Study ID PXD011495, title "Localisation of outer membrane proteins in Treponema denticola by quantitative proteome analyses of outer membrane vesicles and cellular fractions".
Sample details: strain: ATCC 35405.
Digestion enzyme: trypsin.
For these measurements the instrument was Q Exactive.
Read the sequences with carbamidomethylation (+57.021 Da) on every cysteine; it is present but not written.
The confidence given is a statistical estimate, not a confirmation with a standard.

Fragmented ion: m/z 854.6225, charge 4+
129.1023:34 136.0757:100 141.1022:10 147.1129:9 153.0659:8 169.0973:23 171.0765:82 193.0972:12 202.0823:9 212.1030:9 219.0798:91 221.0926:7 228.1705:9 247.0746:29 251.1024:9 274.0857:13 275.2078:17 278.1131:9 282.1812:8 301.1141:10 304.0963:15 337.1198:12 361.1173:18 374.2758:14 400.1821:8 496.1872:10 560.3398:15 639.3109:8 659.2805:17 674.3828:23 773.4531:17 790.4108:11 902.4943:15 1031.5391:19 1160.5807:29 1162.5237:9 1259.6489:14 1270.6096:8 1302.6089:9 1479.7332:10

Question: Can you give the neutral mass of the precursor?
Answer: 3414.461 Da [(m/z − 1.00728) × 4].

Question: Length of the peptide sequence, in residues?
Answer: 31 residues.

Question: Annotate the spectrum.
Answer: y1-H2O at 129.1023 | imm Y at 136.0757 | PA-CO internal at 141.1022 | y1 at 147.1129 | PA internal at 169.0973 | GY-CO internal at 193.0972 | SN internal at 202.0823 | NP internal at 212.1030 | a2 at 219.0798 | GY internal at 221.0926 | VK internal at 228.1705 | b2 at 247.0746 | YS internal at 251.1024 | y2 at 275.2078 | GGY internal at 278.1131 | PAI internal at 282.1812 | NGE internal at 301.1141 | b3 at 304.0963 | b4 at 361.1173 | y3 at 374.2758 | EVNG internal at 400.1821 | y5 at 560.3398 | PAINQD internal at 639.3109 | y6 at 674.3828 | y7 at 773.4531 | y8 at 902.4943 | y9 at 1031.5391 | y10 at 1160.5807 | y11 at 1259.6489 | y23^2 at 1302.6089 | y13 at 1479.7332

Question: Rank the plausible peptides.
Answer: DMGGYSSNPAINQDHSM[Oxidation]DGYVEEEVNGEVKK (prob. 0.99)